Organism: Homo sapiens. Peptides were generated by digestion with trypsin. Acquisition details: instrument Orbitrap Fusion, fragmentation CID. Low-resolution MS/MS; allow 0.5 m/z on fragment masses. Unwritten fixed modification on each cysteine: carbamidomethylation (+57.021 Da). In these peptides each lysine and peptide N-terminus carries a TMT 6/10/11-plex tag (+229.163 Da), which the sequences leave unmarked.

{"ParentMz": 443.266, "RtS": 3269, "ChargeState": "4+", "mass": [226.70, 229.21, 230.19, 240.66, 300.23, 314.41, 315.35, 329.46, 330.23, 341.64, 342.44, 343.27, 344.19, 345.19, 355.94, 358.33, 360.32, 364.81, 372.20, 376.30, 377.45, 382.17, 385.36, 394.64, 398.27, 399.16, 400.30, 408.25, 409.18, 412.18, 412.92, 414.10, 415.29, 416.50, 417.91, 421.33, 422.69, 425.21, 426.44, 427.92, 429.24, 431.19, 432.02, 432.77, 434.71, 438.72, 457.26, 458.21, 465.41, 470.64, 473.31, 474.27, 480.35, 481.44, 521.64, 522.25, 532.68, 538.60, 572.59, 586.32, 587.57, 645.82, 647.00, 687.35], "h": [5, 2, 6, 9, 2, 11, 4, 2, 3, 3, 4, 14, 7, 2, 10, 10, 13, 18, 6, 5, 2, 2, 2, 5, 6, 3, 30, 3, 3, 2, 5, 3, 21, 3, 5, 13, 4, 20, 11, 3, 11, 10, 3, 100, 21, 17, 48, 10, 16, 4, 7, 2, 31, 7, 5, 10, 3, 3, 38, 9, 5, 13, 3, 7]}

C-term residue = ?
That is arginine (R).

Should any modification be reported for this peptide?
None to report.

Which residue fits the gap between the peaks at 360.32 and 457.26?
A gap of 96.94 fits proline (P), residue mass 97.05.

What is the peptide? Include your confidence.
LHFTIKDPANR (confidence 0.99)

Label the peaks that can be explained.
457.26 [y4], 572.59 [y8 2+], 480.35 [b2], 400.30 [b6 3+], 364.81 [b4 2+], 465.41 [y6 2+], 343.27 [b1], 360.32 [y3], 421.33 [b5 2+], 645.82 [y9 2+], 314.41 [b3 2+], 431.19 [y9 3+], 458.21 [y4 M+1], 522.25 [y7 2+], 240.66 [b2 2+], 481.44 [b2 M+1]

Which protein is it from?
Lysosomal alpha-glucosidase (GAA, P10253), residues 179 to 189.